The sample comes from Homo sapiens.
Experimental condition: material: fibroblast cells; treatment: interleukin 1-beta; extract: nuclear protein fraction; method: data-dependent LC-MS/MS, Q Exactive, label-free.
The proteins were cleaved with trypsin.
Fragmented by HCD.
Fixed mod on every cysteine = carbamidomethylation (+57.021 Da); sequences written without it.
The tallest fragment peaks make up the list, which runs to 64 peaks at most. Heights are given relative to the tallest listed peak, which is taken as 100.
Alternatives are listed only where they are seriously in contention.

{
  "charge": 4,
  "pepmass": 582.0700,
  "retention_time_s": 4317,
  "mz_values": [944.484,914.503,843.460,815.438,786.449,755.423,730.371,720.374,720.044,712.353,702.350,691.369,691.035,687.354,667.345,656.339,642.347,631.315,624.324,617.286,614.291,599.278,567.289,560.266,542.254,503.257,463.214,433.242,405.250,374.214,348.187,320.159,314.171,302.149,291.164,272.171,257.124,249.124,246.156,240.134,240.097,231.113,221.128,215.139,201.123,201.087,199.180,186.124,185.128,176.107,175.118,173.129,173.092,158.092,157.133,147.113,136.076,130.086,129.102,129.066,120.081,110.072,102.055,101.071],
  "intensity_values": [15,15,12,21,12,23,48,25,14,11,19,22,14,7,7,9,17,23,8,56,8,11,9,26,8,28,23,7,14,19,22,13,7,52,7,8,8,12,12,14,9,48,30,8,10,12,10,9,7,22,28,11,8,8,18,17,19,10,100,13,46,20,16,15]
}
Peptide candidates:
  LKAEAELLQQQKELAQEQAR as its M+1 isotope, 90%
Modifications: none
Theoretical neutral mass: 2323.2496 Da
Intensity explained: 25%
Source protein: Plectin (PLEC, Q15149)
Location: 2462-2481
Organism: Homo sapiens
Measured neutral mass: 2324.251 Da (M+1 peak)
Residues the ladder does not order: L1-E6, L8-K12
Fragment annotation: imm. Q (101.07), imm. E (102.06), y1-NH3 (158.09), y1 (175.12), y2 (246.16), internal AEL (314.17), y3 (374.21), y4 (503.26), y5-NH3 (614.29), y5 (631.32), b6 (642.35), y11-NH3++ (656.34), y6 (702.35), y12-NH3++ (720.37), b7 (755.42), y7 (815.44), y8 (944.48)